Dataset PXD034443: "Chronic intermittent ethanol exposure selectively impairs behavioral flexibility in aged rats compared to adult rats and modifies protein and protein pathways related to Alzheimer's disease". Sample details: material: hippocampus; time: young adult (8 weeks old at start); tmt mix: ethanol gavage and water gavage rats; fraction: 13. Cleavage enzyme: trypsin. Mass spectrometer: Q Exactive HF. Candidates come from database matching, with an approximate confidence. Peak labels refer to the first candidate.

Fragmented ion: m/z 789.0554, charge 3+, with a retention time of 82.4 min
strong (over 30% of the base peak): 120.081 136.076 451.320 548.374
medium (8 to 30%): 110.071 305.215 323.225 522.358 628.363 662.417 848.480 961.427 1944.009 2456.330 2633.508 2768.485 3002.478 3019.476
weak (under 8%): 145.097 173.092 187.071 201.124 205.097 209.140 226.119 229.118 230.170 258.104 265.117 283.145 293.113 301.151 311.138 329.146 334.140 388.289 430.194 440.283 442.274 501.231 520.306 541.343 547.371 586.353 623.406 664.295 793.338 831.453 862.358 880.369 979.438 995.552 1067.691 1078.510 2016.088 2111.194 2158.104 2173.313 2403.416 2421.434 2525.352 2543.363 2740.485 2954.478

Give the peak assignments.
mz,ion
120.081,F immonium
136.076,Y immonium
145.097,a2
173.092,b2
187.071,internal-GE
201.124,internal-VE-CO
205.097,internal-FG
229.118,internal-VE
265.117,internal-YE-CO
283.145,internal-YF-CO
293.113,internal-YE
301.151,b3
305.215,intact tag
311.138,internal-YF
329.146,internal-AQE
334.140,internal-FGE
430.194,b4
451.320,y1
501.231,b5
548.374,y2
662.417,y3
664.295,b6
793.338,b7
831.453,y5-NH3
848.480,y5
862.358,b8-H2O
880.369,b8
961.427,b9-H2O
979.438,b9
995.552,y6
1078.510,b10

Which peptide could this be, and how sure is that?
TAQEAYESVVEYFGENPK[TMTpro] (near certain, 99%)

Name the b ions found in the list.
b2, b3, b4, b5, b6, b7, b8, b9 and b10.